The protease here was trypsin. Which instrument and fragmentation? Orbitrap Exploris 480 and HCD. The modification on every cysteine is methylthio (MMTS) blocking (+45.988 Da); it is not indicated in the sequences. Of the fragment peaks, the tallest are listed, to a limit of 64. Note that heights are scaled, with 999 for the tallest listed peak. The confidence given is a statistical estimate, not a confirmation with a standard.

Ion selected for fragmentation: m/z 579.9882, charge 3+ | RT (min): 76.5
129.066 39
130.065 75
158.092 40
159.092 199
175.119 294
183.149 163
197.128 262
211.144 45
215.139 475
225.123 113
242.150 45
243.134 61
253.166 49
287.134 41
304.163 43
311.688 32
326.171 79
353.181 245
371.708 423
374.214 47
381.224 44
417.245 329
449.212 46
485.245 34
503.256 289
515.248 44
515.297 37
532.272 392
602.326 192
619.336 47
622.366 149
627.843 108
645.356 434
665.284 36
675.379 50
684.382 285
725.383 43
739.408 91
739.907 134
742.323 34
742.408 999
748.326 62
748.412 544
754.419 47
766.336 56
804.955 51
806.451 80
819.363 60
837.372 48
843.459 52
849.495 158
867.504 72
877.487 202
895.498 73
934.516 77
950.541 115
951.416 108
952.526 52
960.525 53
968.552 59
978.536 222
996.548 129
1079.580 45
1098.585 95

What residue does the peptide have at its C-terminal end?
Residue: arginine (R).

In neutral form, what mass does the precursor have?
Mass (neutral) 1736.943 Da, computed as (m/z − 1.00728) × 3.

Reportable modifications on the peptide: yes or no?
No reportable modification.

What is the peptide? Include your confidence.
1) ELQLRPSATPLDLER, probability 99%

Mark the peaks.
158.092 [y1-NH3] | 175.119 [y1] | 183.149 [int. PL-CO] | 211.144 [int. PL] | 215.139 [a2] | 225.123 [b2-H2O] | 242.150 [int. LQ] | 243.134 [b2] | 287.134 [y2-NH3] | 304.163 [y2] | 311.688 [b5-H2O^2] | 326.171 [int. PLD] | 353.181 [b3-H2O] | 371.708 [y6^2] | 417.245 [y3] | 515.248 [y4-NH3] | 532.272 [y4] | 622.366 [b5-H2O] | 627.843 [y11^2] | 645.356 [y5] | 675.379 [y12-H2O^2] | 684.382 [y12^2] | 725.383 [y6-NH3] | 739.408 [y13-H2O^2] | 739.907 [y13-NH3^2] | 742.408 [y6] | 748.412 [y13^2] | 804.955 [y14^2] | 806.451 [b7-H2O] | 843.459 [y7] | 867.504 [a8] | 877.487 [b8-H2O] | 895.498 [b8] | 968.552 [a9] | 978.536 [b9-H2O] | 996.548 [b9] | 1098.585 [y10]

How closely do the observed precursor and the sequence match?
Since the calculated m/z is 579.9880, the error works out to +0.4 ppm.